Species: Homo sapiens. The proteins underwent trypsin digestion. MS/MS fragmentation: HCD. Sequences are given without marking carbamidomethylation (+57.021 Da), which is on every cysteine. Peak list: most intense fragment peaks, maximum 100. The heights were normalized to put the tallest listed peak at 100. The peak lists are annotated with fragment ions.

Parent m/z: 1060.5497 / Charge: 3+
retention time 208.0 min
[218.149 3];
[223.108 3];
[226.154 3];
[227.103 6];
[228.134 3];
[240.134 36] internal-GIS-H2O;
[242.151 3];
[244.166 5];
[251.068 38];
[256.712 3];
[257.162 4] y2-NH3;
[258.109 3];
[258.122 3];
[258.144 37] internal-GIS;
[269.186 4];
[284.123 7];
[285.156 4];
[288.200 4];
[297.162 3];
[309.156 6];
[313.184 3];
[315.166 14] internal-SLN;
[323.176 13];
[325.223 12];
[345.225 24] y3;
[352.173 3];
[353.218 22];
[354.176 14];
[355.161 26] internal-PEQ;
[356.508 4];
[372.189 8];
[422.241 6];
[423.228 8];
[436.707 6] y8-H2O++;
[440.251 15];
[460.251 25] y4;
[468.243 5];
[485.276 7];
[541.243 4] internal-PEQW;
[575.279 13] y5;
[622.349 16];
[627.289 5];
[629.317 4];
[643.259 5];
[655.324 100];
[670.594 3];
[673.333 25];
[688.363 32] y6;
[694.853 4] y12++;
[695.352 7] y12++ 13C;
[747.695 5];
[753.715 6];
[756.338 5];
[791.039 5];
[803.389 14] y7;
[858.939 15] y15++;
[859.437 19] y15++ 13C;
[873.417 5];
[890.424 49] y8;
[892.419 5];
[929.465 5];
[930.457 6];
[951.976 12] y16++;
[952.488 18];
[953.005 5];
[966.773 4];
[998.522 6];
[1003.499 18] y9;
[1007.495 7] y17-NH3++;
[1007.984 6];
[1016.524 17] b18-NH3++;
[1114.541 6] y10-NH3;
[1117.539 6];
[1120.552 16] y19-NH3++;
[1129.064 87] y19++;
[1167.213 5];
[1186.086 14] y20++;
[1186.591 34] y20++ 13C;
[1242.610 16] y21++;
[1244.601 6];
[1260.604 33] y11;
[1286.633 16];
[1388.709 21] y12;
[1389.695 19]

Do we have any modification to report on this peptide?
Negative.

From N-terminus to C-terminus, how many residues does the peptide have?
Number of residues: 28.

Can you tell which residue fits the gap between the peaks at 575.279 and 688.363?
Between the peaks lies a gap of 113.084, matching leucine or isoleucine (L/I), for which the residue mass is 113.084.

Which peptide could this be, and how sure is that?
#1 PGRKGISLNPEQWSQLKEQISDIDDAVR 90%

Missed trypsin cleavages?
3, on the C-terminal side of R3, K4 and K17.

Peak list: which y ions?
y3, y4, y5, y6, y7, y8, y9, y11, y12, y15, y16, y19, y20 and y21.

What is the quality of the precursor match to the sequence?
The calculated value is m/z 1060.5530, and the resulting error is -3.1 ppm.